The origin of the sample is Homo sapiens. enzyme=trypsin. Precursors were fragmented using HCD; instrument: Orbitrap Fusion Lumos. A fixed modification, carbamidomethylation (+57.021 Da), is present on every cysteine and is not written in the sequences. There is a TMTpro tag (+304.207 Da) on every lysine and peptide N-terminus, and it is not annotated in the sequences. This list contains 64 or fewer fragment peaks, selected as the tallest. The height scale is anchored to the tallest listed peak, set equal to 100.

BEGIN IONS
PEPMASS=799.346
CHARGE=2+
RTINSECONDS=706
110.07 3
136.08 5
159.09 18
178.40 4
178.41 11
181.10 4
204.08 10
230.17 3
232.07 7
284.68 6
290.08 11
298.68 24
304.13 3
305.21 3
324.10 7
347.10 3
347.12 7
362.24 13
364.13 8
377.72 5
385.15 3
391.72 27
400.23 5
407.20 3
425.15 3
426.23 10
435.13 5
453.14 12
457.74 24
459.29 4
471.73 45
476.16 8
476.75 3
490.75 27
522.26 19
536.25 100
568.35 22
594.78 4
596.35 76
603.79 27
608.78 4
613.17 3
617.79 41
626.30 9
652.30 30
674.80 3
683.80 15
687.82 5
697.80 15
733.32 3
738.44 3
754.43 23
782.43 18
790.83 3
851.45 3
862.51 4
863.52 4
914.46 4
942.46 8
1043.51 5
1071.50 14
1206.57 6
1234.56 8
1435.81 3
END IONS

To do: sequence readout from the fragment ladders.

The precursor's neutral mass is 1596.677 Da, given m/z 799.346 and charge 2+.

Here is the b series, read from the N-terminus and starting from a proton (1.007):
b1 362.24: +361.23 = G with the terminal +304.21
b2 459.29: +97.05 = P
b3 596.35: +137.06 = H
b4 782.43: +186.08 = W
b5 942.46: +160.03 = C(+57.02)
b6 1071.50: +129.04 = E
b7 1234.56: +163.06 = Y
Beyond the last b ion, up to the whole peptide (MH+, less water): 345.11 = a gap of unknown composition

These steps get as far as GPHWCEY[gap 345.11], leaving the gaps open.

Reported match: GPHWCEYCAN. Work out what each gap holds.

C[Carbamidomethyl]AN accounts for the 345.11 gap (calc. 345.111).
The peptide's calculated mass is 1596.677 Da.

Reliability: 99%
Interpreted peaks: 364.13 -> y_3, 362.24 -> b_1, 459.29 -> b_2, 596.35 -> b_3, 782.43 -> b_4, 942.46 -> b_5, 471.73 -> b_5++, 1071.50 -> b_6, 536.25 -> b_6++, 1234.56 -> b_7, 617.79 -> b_7++, 697.80 -> b_8++, 733.32 -> b_9++, 347.10 -> y_3-NH3, 608.78 -> b_7-H2O++, 568.35 -> a_3, 754.43 -> a_4, 914.46 -> a_5, 1043.51 -> a_6, 1206.57 -> a_7, 790.83 -> prec-NH3++, 204.08 -> internal-CA-CO, 232.07 -> internal-CA, 290.08 -> internal-CE, 324.10 -> internal-YC, 347.12 -> internal-WC, 435.13 -> internal-CEY-H2O, 453.14 -> internal-CEY, 476.16 -> internal-WCE, 613.17 -> internal-CEYC, 110.07 -> imm. H, 136.08 -> imm. Y, 159.09 -> imm. W, 305.21 -> intact tag